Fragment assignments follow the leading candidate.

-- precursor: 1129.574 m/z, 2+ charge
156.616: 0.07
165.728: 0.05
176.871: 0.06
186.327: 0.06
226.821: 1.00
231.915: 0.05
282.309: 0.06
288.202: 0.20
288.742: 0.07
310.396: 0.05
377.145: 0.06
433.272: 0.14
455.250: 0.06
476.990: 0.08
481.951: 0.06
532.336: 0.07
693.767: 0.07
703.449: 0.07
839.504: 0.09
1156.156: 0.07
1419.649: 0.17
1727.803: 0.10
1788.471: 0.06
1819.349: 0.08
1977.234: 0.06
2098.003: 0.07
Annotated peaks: 288.202 -> y2 +LR | 1419.649 -> y11 | 433.272 -> b1 +[TMTpro]-Q | 532.336 -> b2 +V | 839.504 -> b5 +GLH
Call: [TMTpro]-QVGLHPEEYSFYTDLR
Est. probability: 90%
Alternative assignments: none in contention
Mods: a TMTpro tag on the N-terminus; Monoisotopic mass: 2257.1340 Da; Share of listed intensity explained: 22%; Bonds covered: 4 of 15; Precursor neutral mass: 2257.133 Da

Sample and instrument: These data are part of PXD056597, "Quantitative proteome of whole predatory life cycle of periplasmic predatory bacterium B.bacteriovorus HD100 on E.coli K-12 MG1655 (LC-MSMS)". In terms of species, the sample is from Bdellovibrio bacteriovorus HD100. The study measures the proteome of the predatory bacterium Bdellovibrio bacteriovorus HD100 across its whole predatory life cycle on Escherichia coli K-12 MG1655 prey, sampling from 15 min to 7 h after mixing, plus attack-phase predator and prey-only controls. Each biological replicate (five in total) was TMTpro 18-plex labelled with a pooled reference, then fractionated at high pH before LC-MS/MS. Conditions of this sample: strain: HD100 and K-12 MG1655; material: cell pellet; genotype: wild type; medium: Ca/HEPES buffer. The sample was digested using trypsin. Instrument for these spectra: Orbitrap Fusion Lumos.